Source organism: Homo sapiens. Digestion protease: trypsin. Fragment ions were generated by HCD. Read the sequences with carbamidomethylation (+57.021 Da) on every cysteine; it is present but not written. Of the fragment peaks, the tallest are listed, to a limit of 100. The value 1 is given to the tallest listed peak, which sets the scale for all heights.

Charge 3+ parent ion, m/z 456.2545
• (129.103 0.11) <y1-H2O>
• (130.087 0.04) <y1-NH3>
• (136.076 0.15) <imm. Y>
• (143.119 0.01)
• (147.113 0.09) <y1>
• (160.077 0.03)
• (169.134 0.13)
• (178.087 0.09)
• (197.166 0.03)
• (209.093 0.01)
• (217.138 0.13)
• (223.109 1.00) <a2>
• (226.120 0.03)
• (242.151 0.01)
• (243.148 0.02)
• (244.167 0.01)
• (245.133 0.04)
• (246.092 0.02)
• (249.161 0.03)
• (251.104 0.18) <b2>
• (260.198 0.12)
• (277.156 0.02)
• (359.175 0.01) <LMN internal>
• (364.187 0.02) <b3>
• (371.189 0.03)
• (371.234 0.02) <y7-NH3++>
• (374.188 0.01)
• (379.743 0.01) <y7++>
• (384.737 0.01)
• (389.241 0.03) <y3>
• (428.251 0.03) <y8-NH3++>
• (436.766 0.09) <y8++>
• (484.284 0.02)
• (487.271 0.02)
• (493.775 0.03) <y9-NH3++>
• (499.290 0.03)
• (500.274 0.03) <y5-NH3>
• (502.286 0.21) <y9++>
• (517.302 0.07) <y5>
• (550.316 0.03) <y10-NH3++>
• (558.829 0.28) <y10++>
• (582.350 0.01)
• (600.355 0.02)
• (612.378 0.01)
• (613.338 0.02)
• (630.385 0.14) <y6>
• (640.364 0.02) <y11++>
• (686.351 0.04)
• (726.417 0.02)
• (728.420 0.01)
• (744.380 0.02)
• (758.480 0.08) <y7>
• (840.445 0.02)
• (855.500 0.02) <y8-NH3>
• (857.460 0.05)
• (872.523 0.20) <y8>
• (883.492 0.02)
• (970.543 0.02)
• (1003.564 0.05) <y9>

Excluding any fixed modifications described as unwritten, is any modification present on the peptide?
Nope.

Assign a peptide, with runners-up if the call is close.
1) SYLMNKLAGKNK (prob. 90%)

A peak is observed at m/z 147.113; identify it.
It is y1 at m/z 147.113: the last residue (K), charge 1+.

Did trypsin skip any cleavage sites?
2, C-terminal to K6 and K10.

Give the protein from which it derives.
Guanylate-binding protein 7 (GBP7, Q8N8V2), residues 52 to 63 (shared; other genes: 2).